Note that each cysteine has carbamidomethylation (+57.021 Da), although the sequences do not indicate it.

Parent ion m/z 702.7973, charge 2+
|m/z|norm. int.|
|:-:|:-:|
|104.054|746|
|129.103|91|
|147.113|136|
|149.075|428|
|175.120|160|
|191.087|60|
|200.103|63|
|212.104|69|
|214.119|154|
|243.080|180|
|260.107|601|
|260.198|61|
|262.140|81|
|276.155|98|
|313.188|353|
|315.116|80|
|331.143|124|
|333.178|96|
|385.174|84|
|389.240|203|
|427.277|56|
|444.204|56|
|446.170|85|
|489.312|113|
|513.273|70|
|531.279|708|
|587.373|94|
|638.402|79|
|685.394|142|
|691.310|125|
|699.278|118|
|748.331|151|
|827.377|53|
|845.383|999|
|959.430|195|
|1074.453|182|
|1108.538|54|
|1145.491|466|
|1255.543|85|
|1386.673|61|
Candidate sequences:
1. MQADNPGCPTADK: firm, 99%
Modified residues: only the fixed ones
Chemical formula: C55H89N17O22S2
Calculated mass: 1403.5809 Da
Mass error: -0.6 ppm
Bonds covered: 10 of 12
From protein: Thermophilic serine proteinase (SRIMR7_31970, A0ABY3Z8Z8)
Organism: Streptomyces rimosus
Precursor neutral mass: 1403.580 Da
Order not fixed by the main ion series: M1-Q2, P9-T10
Fragment assignments:
immonium M: 104.054
y1-18: 129.103
y1: 147.113
int. QA: 200.103
int. NP: 212.104
b2-17: 243.080
b2: 260.107
y2: 262.140
b3: 331.143
y3: 333.178
int. PTAD: 385.174
b4: 446.170
y5: 531.279
y6: 691.310
y7: 748.331
y8-18: 827.377
y8: 845.383
y9: 959.430
y10: 1074.453
y11: 1145.491
y12-18: 1255.543

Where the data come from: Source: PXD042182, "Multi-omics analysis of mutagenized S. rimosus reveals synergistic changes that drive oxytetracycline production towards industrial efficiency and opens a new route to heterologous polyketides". Sample species: Streptomyces rimosus subsp. rimosus. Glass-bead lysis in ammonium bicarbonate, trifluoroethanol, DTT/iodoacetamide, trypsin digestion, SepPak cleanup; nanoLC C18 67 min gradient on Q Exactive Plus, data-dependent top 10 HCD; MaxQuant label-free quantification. Sample details: material: cells. The protease here was trypsin. Fragment m/z values are singly charged equivalents where a charge could be assigned, and as recorded otherwise.